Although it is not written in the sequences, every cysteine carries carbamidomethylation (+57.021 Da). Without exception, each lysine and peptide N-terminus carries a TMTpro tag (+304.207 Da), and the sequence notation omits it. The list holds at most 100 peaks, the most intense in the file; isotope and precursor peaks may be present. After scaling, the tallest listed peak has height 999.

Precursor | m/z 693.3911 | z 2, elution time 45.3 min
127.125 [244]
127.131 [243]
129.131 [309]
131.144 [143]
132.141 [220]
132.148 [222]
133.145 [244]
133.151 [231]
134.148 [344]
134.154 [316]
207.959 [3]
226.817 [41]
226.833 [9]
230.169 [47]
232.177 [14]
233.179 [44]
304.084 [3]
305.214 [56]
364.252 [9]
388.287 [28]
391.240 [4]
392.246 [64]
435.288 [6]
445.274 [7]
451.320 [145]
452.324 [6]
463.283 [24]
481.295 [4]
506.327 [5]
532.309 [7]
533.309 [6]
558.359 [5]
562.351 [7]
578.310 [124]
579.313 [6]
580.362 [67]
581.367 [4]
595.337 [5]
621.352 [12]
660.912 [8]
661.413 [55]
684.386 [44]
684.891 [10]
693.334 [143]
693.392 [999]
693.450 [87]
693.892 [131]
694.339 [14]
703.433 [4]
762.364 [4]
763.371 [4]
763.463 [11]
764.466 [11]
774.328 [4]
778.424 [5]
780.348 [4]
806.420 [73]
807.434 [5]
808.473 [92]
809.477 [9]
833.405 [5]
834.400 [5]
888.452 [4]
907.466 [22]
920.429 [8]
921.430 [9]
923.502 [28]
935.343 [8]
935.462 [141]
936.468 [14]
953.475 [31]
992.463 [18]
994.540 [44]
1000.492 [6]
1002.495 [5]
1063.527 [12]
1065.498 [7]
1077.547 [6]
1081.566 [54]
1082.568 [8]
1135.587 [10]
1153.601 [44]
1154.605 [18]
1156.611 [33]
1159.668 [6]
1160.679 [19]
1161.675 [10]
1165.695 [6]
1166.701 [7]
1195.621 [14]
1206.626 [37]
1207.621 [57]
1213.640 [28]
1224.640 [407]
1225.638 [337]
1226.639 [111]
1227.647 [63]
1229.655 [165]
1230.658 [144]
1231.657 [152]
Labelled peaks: y1+ +K at 451.320 | y2+ +E at 580.362 | y4+ +DL at 808.473 | y5+ +D at 923.502 | y6+ +A at 994.540 | b1+ +S at 392.246 | b2+ +A at 463.283 | b3+ +D at 578.310 | b5+ +DL at 806.420 | b6+ +E at 935.462 | y2-H2O+ at 562.351 | b2-H2O+ at 445.274 | a1+ at 364.252 | a2+ at 435.288 | a5+ at 778.424 | a6+ at 907.466 | precursor-H2O++ at 684.386 | precursor++ at 693.392 | whole tag at 305.214 | reporter at 127.125 | reporter at 127.131 | reporter at 129.131 | reporter at 131.144 | reporter at 132.141 | reporter at 132.148 | reporter at 133.145 | reporter at 133.151 | reporter at 134.148 | reporter at 134.154 | y1+ isotope at 452.324 | b3+ isotope at 579.313 | y2+ isotope at 581.367 | precursor-H2O++ isotope at 684.891 | precursor++ isotope at 693.892 | y4+ isotope at 809.477 | b6+ isotope at 936.468
Candidates, best first:
1) SADDLEK (95%)
Bond coverage: 5 of 6
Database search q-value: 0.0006
Protein match: Putative actin-binding protein (Bd0697, Q6MPZ1)
Taxon: Bdellovibrio bacteriovorus
Observed mass: 1384.768 Da
Residues whose order the peaks leave open: D4-L5

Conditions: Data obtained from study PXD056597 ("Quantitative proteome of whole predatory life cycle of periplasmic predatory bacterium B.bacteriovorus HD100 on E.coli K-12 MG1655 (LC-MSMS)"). Organism(s): Bdellovibrio bacteriovorus HD100. Recorded for this sample: strain: HD100 and K-12 MG1655; material: cell pellet; genotype: wild type; medium: Ca/HEPES buffer. Digest: trypsin. The spectra were recorded on Orbitrap Fusion Lumos.